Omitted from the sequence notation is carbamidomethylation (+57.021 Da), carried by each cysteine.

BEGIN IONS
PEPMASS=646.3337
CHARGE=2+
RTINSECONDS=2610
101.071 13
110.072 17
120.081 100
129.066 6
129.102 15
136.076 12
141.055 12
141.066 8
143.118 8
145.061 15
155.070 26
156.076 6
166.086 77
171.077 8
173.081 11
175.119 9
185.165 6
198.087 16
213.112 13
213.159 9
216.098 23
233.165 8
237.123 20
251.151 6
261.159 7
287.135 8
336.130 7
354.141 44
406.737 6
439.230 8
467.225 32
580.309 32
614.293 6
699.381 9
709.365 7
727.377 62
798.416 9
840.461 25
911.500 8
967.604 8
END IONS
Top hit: TDHILFIASGAF (confidence 0.90)
Molecular formula: C61H90N14O17; Precursor error: -6.2 ppm; Share of listed intensity explained: 76%; Observed mass: 1290.653 Da; Termini: one end was not made by the enzyme; Order not fixed by the main ion series: T1-H3, S9-G10
Fragment ions: 101.071: internal GA-CO; 110.072: immonium H; 120.081: immonium F; 129.066: internal GA; 145.061: internal SG; 166.086: y1; 198.087: internal ASG-H2O; 216.098: internal ASG; 233.165: internal LF-CO; 237.123: y2; 251.151: internal HI; 261.159: internal LF; 287.135: internal ASGA; 336.130: b3-H2O; 354.141: b3; 439.230: a4; 467.225: b4; 580.309: b5; 699.381: a6; 709.365: b6-H2O; 727.377: b6; 840.461: b7; 911.500: b8

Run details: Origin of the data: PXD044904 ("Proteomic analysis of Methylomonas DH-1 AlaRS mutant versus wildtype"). Origin (species): Methylomonas sp. Sample conditions: strain: DH-1; material: cells; medium: nitrate mineral salts medium with 20% methane. Proteolysis: trypsin. Setup: Q Exactive Plus, HCD.